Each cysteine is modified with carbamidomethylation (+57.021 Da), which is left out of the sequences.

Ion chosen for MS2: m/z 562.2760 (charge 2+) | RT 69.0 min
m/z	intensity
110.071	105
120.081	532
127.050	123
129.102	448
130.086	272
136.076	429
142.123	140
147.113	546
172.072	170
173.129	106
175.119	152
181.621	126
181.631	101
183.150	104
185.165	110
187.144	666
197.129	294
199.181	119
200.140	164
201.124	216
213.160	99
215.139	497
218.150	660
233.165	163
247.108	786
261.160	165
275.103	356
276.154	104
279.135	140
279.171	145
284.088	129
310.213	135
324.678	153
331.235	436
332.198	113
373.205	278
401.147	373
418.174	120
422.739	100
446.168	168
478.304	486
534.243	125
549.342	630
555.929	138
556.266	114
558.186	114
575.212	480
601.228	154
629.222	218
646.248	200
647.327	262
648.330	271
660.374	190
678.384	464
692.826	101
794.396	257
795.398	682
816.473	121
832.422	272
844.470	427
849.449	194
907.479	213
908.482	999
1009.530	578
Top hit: [Gln->pyro-Glu]-QYGNEAFLAK (almost certain)
Precursor error: +2.6 ppm | Explained intensity: 51% | Bonds covered: 7 of 9 | Order not fixed by the main ion series: Q1-Y2, G3-N4
Peak labels:
| m/z | ion |
|---|---|
| 120.081 | immonium F |
| 129.102 | y1-18 |
| 130.086 | y1-17 |
| 136.076 | immonium Y |
| 147.113 | y1 |
| 172.072 | int. GN |
| 200.140 | y2-18 |
| 201.124 | y2-17 |
| 218.150 | y2 |
| 233.165 | int. FL-28 |
| 247.108 | a2 |
| 261.160 | int. FL |
| 275.103 | b2 |
| 331.235 | y3 |
| 332.198 | int. AFL |
| 418.174 | a4 |
| 446.168 | b4 |
| 478.304 | y4 |
| 549.342 | y5 |
| 558.186 | b5-17 |
| 575.212 | b5 |
| 629.222 | b6-17 |
| 646.248 | b6 |
| 660.374 | y6-18 |
| 678.384 | y6 |
| 832.422 | y8-17 |
| 849.449 | y8 |
Looks chimeric with: ITLFLEEEK (2+, m/z 561.31): b2 215.139, y2 276.154, y4 534.243, y5 647.327, y6 794.396, y7 907.479

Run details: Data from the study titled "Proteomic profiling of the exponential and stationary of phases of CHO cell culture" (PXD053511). The material is from Cricetulus griseus. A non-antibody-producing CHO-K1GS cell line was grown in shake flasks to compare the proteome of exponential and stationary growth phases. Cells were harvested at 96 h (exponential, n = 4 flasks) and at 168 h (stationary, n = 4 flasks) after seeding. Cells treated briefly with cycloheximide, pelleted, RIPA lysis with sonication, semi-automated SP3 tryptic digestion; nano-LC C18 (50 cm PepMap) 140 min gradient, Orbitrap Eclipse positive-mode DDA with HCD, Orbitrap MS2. Conditions of this sample: strain: CHO-K1GS (non-antibody producing); material: cell pellet; medium: CD FortiCHO with 4 mM L-glutamine; treatment: cycloheximide before harvest; dose: 100 µg/ml for 5 min; time: 96 h (exponential phase). Peptides were produced with trypsin as the protease. Acquisition: HCD on Orbitrap Eclipse.